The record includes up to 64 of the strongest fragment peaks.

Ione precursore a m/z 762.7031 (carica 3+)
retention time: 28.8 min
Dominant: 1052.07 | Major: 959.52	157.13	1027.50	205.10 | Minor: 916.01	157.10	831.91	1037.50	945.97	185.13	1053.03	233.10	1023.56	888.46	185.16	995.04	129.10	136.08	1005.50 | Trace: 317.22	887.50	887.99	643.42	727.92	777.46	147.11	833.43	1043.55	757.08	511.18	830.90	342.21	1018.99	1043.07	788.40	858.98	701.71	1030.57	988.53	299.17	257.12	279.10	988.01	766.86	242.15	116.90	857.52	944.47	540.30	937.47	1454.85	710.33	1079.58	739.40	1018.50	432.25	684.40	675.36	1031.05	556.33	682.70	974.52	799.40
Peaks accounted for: 147.11 = y1 +K, 317.22 = y3 +GI, 432.25 = y4 +D, 675.36 = y7 +SGV, 833.43 = y9 +SA, 788.40 = y15^2, 831.91 = y16^2 +S, 888.46 = y17^2 +I, 945.97 = y18^2 +D, 1027.50 = y19^2 +Y, 233.10 = b2 +TM, 511.18 = b4 +YD, 129.10 = y1-18, 1018.50 = y19-18^2, 1018.99 = y19-17^2, 205.10 = a2, 136.08 = Imm-Y
Sequences that fit:
- TMYDISNNNRLMSASGVDGIK	very high
Modified residues: none
Calculated mass: 2285.0780 Da
Mass error: +4.1 ppm
Explained intensity: 30%
Bonds covered: 10 of 20
From protein: Peptidase S11 D-alanyl-D-alanine carboxypeptidase 1 (Amuc_1480, B2UL29)
Protein positions: 213-233
Measured neutral mass: 2285.087 Da
Order not fixed by the main ion series: T1-M2, N7-M12, S13-A14, S15-V17, G19-I20
Looks chimeric with: ALGGASGGYVSGPKEVVDVLRQK, 3+, precursor 763.08. Ions: 185.13 = b2, 242.15 = b3, 299.17 = b4, 643.42 = y5, 857.52 = y7

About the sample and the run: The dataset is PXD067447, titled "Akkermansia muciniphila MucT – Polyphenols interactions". organism=Akkermansia muciniphila ATCC BAA-835. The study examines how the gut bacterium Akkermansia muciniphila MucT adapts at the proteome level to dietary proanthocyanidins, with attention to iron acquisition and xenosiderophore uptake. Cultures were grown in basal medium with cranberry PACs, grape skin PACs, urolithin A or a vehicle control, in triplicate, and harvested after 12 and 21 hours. Sample details: strain: MucT (ATCC BAA-835); material: cells; medium: basal medium; treatment: vehicle control; time: 21 h. Digested with trypsin. Which instrument and fragmentation? Orbitrap Exploris 480 and HCD.